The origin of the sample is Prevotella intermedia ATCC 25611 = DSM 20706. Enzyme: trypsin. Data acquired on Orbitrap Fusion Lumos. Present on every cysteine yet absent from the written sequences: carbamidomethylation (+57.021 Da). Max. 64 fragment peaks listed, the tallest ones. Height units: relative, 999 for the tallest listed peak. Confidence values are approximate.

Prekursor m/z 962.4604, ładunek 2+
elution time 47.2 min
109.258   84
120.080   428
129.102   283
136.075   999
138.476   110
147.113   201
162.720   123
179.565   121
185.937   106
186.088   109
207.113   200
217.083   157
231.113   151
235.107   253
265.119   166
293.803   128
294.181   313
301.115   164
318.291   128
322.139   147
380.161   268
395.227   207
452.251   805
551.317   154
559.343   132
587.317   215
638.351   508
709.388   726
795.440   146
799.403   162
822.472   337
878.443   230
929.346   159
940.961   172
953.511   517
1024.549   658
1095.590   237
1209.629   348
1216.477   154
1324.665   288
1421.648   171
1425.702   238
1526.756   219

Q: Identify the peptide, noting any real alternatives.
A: FSYTTDNAAMIASVGTFK (confidence 0.99)

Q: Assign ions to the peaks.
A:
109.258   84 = none
120.080   428 = Imm-F
129.102   283 = y1-18
136.075   999 = Imm-Y
138.476   110 = none
147.113   201 = y1
162.720   123 = none
179.565   121 = none
185.937   106 = none
186.088   109 = internal NA
207.113   200 = a2
217.083   157 = internal TD
231.113   151 = none
235.107   253 = b2
265.119   166 = internal YT
293.803   128 = none
294.181   313 = y2
301.115   164 = internal DNA
318.291   128 = none
322.139   147 = none
380.161   268 = b3-18
395.227   207 = y3
452.251   805 = y4
551.317   154 = y5
559.343   132 = none
587.317   215 = none
638.351   508 = y6
709.388   726 = y7
795.440   146 = none
799.403   162 = none
822.472   337 = y8
878.443   230 = none
929.346   159 = none
940.961   172 = none
953.511   517 = y9
1024.549   658 = y10
1095.590   237 = y11
1209.629   348 = y12
1216.477   154 = none
1324.665   288 = y13
1421.648   171 = none
1425.702   238 = y14
1526.756   219 = y15

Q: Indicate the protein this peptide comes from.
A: tRNA N6-adenosine threonylcarbamoyltransferase (tsaD, A0A1P8JN49), residues 307 to 324.

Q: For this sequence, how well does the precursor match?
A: Computed m/z 962.4615, giving -1.1 ppm error.

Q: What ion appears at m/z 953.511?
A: The signal at m/z 953.511 is annotated y9: the last 9 residues (MIASVGTFK), charge 1+.

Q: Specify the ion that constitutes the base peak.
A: m/z 136.075 is Imm-Y: the immonium ion of tyrosine.